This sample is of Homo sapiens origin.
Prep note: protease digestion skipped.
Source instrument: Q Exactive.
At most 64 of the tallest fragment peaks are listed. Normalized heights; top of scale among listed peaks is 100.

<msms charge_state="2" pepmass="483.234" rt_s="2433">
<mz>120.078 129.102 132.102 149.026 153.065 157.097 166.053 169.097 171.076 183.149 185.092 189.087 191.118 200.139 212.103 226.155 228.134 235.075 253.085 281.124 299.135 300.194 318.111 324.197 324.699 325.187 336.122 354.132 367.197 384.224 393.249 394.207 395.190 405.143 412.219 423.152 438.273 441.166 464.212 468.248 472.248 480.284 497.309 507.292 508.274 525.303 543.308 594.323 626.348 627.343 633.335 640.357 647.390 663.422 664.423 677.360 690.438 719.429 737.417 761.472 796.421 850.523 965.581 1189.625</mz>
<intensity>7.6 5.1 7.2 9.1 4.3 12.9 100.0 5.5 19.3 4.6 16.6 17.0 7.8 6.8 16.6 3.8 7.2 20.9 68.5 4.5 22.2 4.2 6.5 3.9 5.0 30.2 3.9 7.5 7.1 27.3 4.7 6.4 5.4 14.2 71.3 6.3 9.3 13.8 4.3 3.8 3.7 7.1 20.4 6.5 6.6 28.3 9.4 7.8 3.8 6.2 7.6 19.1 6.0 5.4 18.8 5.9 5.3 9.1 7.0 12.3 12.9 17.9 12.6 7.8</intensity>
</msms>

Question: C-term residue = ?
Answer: M (methionine).

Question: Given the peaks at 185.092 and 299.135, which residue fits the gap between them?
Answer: Taking the difference yields 114.043, in agreement with asparagine (N), residue mass 114.043.

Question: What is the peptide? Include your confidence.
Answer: SPNLISTSM[Oxidation] [99%]

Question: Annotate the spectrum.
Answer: a2 (157.097) | y1 (166.053) | b2 (185.092) | y2-CH4SO (189.087) | internal NL-CO (200.139) | internal PN (212.103) | internal NL (228.134) | y2-H2O (235.075) | y2 (253.085) | b3-H2O (281.124) | b3 (299.135) | internal PNL (325.187) | y3-H2O (336.122) | y3 (354.132) | a4 (384.224) | b4-H2O (394.207) | b4-NH3 (395.190) | b4 (412.219) | y4-H2O (423.152) | internal PNLI (438.273) | y4 (441.166) | a5 (497.309) | b5-H2O (507.292) | b5-NH3 (508.274) | b5 (525.303) | b6-H2O (594.323) | internal PNLIST (626.348)

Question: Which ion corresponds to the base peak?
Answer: The ion y1 gives the peak at m/z 166.053; it corresponds to the last residue (M), charge 1+.

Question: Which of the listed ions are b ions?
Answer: b2, b3, b4 and b5.